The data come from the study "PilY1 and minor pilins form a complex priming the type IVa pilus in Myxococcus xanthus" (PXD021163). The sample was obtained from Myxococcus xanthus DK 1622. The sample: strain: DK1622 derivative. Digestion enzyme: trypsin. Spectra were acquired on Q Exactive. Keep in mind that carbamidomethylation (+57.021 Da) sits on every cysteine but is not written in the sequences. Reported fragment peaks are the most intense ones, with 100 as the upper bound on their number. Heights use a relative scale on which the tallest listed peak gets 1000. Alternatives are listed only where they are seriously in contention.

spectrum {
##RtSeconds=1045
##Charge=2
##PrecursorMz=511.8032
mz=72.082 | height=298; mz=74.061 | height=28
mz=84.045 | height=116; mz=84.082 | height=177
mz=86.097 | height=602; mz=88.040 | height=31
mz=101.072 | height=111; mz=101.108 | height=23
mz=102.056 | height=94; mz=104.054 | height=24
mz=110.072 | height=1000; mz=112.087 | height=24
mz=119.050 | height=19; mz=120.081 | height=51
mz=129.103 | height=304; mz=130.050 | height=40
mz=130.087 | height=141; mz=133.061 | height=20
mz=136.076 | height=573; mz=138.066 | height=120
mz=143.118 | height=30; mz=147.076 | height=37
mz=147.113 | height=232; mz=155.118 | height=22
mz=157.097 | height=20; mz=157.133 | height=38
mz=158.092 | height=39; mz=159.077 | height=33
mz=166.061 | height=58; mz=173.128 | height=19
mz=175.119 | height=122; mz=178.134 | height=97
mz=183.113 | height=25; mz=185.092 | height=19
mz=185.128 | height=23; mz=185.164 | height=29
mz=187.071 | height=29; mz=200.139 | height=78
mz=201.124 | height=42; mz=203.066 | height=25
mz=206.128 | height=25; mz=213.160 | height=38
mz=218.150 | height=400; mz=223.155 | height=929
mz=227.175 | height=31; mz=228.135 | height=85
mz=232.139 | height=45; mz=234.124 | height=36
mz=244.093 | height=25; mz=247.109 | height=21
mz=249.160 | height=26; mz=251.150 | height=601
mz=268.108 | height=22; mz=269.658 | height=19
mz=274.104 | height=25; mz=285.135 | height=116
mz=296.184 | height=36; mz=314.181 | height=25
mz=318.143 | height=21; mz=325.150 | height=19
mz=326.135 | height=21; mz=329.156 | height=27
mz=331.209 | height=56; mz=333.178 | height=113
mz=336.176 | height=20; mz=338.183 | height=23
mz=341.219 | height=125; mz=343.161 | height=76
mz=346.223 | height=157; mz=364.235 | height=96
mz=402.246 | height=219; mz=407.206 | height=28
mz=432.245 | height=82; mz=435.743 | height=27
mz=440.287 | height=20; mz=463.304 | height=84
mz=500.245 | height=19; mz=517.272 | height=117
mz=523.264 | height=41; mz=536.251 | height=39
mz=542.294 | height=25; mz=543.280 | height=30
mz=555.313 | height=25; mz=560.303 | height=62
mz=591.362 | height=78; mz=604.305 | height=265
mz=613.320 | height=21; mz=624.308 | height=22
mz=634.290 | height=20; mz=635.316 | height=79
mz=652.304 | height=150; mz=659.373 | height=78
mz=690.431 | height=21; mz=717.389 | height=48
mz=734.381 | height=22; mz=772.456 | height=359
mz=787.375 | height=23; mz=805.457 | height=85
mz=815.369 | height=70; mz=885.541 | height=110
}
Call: HILVQVDAK [confident]
Mods: none
Molecular formula: C46H79N13O13
Explained intensity: 67%
Backbone bonds with an ion: 8 of 8
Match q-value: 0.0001
Protein: Peptidylprolyl cis-trans isomerase (MXAN_0468, Q1DF35)
Protein positions: 184-192
Precursor neutral mass: 1021.592 Da
Fragment matches: y1 (147.113), y2 (218.150), y3 (333.178), y4 (432.245), y5 (560.303), y6 (659.373), y7 (772.456), y8 (885.541), b2 (251.150), b3 (364.235), b4 (463.304), b5 (591.362), b5 2+ (296.184), b6 (690.431), b7 (805.457), y1-H2O (129.103), y1-NH3 (130.087), y2-H2O (200.139), y2-NH3 (201.124), y5-H2O (542.294), y5-NH3 (543.280), b3-H2O (346.223), a2 (223.155), internal DA-CO (159.077), internal LV-CO (185.164), internal DA (187.071), internal LV (213.160), internal IL (227.175), internal VQ (228.135), internal LVQ (341.219), internal QVD (343.161), internal LVQV (440.287), immonium V (72.082), immonium Q-NH3 (84.045), immonium K-NH3 (84.082), immonium L/I (86.097), immonium D (88.040), immonium Q (101.072), immonium K (101.108), immonium H (110.072)